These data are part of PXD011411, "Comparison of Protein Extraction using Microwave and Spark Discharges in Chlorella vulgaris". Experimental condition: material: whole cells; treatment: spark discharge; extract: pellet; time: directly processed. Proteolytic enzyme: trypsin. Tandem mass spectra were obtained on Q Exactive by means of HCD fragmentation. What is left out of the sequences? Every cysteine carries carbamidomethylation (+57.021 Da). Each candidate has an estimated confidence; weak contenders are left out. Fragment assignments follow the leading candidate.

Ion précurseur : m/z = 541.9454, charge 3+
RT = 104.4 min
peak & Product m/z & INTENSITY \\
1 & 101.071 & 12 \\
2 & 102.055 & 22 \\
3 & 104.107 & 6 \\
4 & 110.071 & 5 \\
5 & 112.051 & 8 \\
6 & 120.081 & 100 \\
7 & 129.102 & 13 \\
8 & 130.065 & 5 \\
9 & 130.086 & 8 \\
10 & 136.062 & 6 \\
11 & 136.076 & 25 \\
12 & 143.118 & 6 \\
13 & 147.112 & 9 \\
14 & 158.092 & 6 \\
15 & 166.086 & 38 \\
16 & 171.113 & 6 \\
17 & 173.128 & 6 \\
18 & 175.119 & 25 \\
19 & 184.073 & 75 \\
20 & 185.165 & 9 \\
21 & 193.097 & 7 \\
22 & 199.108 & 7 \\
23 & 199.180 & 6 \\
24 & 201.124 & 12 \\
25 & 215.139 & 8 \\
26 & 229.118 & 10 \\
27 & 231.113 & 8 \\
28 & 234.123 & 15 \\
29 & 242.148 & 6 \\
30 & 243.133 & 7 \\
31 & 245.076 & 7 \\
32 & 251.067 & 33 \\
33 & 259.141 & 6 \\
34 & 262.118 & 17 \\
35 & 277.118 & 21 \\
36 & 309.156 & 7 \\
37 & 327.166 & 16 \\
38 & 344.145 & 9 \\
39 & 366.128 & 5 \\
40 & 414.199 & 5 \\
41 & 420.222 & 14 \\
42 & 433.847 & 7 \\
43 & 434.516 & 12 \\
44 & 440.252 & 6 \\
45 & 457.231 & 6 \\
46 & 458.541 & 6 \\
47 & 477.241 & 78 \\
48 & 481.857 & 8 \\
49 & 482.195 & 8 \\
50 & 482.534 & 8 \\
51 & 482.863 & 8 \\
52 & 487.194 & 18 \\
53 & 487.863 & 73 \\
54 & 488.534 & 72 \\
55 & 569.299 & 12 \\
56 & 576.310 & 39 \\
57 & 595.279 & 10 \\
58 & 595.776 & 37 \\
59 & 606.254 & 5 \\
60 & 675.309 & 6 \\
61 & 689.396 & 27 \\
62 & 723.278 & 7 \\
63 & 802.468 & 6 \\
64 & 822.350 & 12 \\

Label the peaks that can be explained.
175.119	y1+
420.222	y4+
477.241	y5+
576.310	y6+
689.396	y7+
802.468	y8+
366.128	b3+
723.278	b6+
822.350	b7+
158.092	y1-NH3+
259.141	y2-NH3+
344.145	internal-DID
457.231	internal-IDEV
102.055	immonium E
136.076	immonium Y

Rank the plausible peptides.
YSDIDEVILVGGSTR (confidence 99%)

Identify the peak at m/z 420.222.
The identity of the m/z 420.222 peak is y4+: the last 4 residues (GSTR), charge 1+.